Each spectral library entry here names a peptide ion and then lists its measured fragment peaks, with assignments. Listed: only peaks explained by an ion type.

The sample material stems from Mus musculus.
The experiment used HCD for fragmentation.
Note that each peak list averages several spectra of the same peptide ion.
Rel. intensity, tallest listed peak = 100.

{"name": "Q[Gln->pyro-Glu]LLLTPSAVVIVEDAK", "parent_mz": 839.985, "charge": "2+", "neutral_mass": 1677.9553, "mz_array": [129.102,130.086,147.113,157.097,171.113,185.092,185.165,187.144,197.129,199.108,199.181,201.124,213.160,215.139,218.150,225.123,227.175,229.118,238.118,256.129,258.145,268.129,286.142,310.212,315.168,328.224,333.177,338.207,355.198,423.297,444.210,451.292,454.266,462.221,534.329,552.339,555.318,561.288,564.320,567.351,674.372,773.442,831.473,872.513,943.547,1030.579,1031.597,1109.622,1127.631,1228.679], "intensity_array": [8,4,7,4,3,4,3,5,8,2,4,5,5,30,8,4,6,3,6,7,2,3,4,18,4,13,7,43,21,13,3,13,25,11,10,44,5,22,10,22,21,21,2,9,8,9,6,4,100,20], "label": ["y1-H2O","y1-NH3","y1","int. PS-CO","int. AV","int. PS","int. VI-CO","int. LT-CO","a2","int. TP","int. LL-CO","y2-NH3","int. VI","int. LT","y2","b2","int. LL","int. VE","int. PSA-H2O","int. PSA","int. SAV","int. TPS-H2O","int. TPS","a3","y3-H2O","int. LLT","y3","b3","int. PSAV","a4","y4-H2O","b4","int. PSAVV","y4","b5-H2O","b5","y11-H2O^2","y5","y11^2","int. PSAVVI","y6","y7","parent-NH3^2","y8","y9","y10","y10+i","y11-H2O","y11","y12"]}
ID confidence: 99%

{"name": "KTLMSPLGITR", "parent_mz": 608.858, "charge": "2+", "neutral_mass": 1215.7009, "mz_array": [84.081,86.097,101.107,104.053,112.087,143.117,158.092,171.112,175.118,183.149,187.143,197.129,211.144,212.139,213.124,215.139,217.137,230.149,245.130,259.140,268.165,276.166,343.234,355.197,381.249,429.245,446.272,456.262,474.272,543.291,559.357,639.382,656.406,725.428,726.414,743.439,874.479,987.562,1070.592,1088.610], "intensity_array": [100,33,9,4,2,2,2,3,15,4,9,1,2,7,3,6,2,8,1,1,2,2,2,1,1,1,5,1,3,1,1,5,33,1,2,38,37,42,5,36], "label": ["K-NH3 immonium","L/I immonium","a1","M immonium","R-NH3 immonium","int. LG-CO","y1-NH3","int. LG","y1","int. PL-CO","int. TL-CO","int. TL-H2O","int. PL","b2-H2O","b2-NH3","int. TL","int. LM-CO","b2","int. LM","y2-NH3","int. PLG","y2","b3","int. SPLG","int. PLGI","y4-NH3","y4","b4-H2O","b4","b5-H2O","y5","y6-NH3","y6","y7-H2O","y7-NH3","y7","y8","y9","y10-H2O","y10"]}
ID confidence: 99%

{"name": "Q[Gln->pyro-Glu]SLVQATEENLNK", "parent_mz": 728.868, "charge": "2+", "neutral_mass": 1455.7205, "mz_array": [101.071,129.102,130.086,147.111,172.106,185.163,199.070,200.102,201.123,213.159,228.133,244.127,261.155,284.158,294.143,312.154,374.237,383.226,411.221,428.248,471.253,474.179,488.279,514.755,539.279,599.310,610.314,617.318,746.365,847.409,900.437,918.447,1028.493,1029.480,1046.510], "intensity_array": [26,45,7,32,5,24,5,9,5,5,57,18,50,9,23,63,19,77,64,6,5,8,24,36,8,6,16,33,36,71,17,100,16,64,49], "label": ["Q immonium","y1-H2O","y1-NH3","y1","int. QA-CO","int. LV-CO","b2","int. QA","int. SL","int. LV","int. VQ","y2-NH3","y2","a3","b3-H2O","b3","y3","a4","b4","int. SLVQ","y4-NH3","int. TEEN","y4","y9-H2O^2","b5","y5-H2O","b6","y5","y6","y7","y8-H2O","y8","y9-H2O","y9-NH3","y9"]}
ID confidence: 99%